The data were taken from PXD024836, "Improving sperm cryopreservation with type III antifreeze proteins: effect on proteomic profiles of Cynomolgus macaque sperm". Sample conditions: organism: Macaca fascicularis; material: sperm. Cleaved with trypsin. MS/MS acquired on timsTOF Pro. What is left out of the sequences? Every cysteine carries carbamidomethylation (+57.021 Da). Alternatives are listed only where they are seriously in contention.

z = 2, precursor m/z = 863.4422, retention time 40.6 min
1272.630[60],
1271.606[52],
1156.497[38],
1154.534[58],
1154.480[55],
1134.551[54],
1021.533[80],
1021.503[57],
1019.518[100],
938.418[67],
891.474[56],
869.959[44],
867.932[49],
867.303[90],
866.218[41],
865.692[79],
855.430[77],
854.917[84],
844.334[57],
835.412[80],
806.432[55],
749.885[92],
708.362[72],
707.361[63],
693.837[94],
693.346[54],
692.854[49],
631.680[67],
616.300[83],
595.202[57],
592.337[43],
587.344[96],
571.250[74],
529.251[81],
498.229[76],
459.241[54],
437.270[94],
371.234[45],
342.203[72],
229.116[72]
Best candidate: DLLLHDQCQITTLR
Assignment confidence: very high, 99%
Other contenders: none found
Chemical formula: C73H124N22O24S; Error: -10.5 ppm; Share of listed intensity explained: 35%; Backbone bonds with an ion: 7 of 13; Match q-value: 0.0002; Precursor neutral mass: 1724.870 Da; Order not fixed by the main ion series: D1-L2, Q9-R14
Peak identities: 229.116 b2, 342.203 b3, 371.234 y3-H2O, 437.270 b4-H2O, 498.229 b8^2+, 592.337 b5, 692.854 y11^2+, 707.361 b6, 835.412 b7, 854.917 p-NH3^2+, 891.474 y7, 1019.518 y8, 1134.551 y9, 1271.606 y10